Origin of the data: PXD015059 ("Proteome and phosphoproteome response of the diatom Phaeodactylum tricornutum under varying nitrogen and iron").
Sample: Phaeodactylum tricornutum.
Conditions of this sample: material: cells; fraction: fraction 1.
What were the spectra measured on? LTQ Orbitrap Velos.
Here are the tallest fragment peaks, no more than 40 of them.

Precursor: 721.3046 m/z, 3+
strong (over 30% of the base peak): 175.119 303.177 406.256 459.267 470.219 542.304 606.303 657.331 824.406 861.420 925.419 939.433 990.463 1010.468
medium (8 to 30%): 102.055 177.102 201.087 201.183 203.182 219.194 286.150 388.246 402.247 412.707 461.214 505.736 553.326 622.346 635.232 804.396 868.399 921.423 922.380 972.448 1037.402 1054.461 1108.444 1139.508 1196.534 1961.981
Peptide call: (+304.21)-TFS(+79.97)SDDAEGFDM(+15.99)GVQR 80%; alternatively (+304.21)-TFSS(+79.97)DDAEGFDM(+15.99)GVQR 15%
The doubt is over which residue is modified.
Annotation for the leading candidate: b6-H3PO4 at 939.433; y8-CH4SO at 861.420; y8 at 925.419; y6-CH4SO at 657.331; y4 at 459.267; b7-H3PO4 at 1010.468; y5-CH4SO at 542.304; y2 at 303.177; b1 at 406.256; y1 at 175.119; y9-CH4SO at 990.463; y5 at 606.303; b5-H3PO4 at 824.406; b6 at 1037.402; y9 at 1054.461; b9-H3PO4 at 1196.534; b8-H3PO4 at 1139.508; imm E at 102.055; y7 at 868.399; y7-CH4SO at 804.396; b3-H3PO4 at 622.346; b2 at 553.326; AE internal at 201.087; b7 at 1108.444; y2-NH3 at 286.150; y3 at 402.247; b5 at 922.380